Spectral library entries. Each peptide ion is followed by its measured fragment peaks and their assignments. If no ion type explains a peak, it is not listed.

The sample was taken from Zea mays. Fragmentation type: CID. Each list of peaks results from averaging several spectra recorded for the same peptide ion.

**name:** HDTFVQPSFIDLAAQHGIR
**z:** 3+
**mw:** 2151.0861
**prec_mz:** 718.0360
[253.0859,12] <b2>,[345.2187,12] <y3>,[447.7031,10] <b8-H2O^2+>,[482.2760,18] <y4>,[501.2013,20] <b4>,[521.2350,10] <b9-H2O^2+>,[547.3015,13] <y10^2+>,[560.2623,26] <PSFID internal>,
[572.2731,11] <a5>,[600.2671,52] <b5>,[610.3341,24] <y5>,[620.8323,8] <y11^2+>,[681.3678,59] <y6>,[700.3286,9] <a6>,[710.3152,8] <b6-H2O>,[712.0210,13] <parent-H2O^3+>,
[712.8759,32] <y13^2+>,[728.3238,100] <b6>,[752.4032,62] <y7>,[768.3963,15] <y14-NH3^2+>,[776.9006,6] <y14^2+>,[865.4862,25] <y8>,[894.3938,18] <b8-H2O>,[912.4051,22] <b8>,
[963.4874,18] <y9-NH3>,[980.5129,62] <y9>,[1059.4752,13] <b9>,[1060.4758,15] <b9 iso1>,[1093.5981,22] <y10>,[1240.6635,8] <y11>
$$$$
Match confidence: 0.99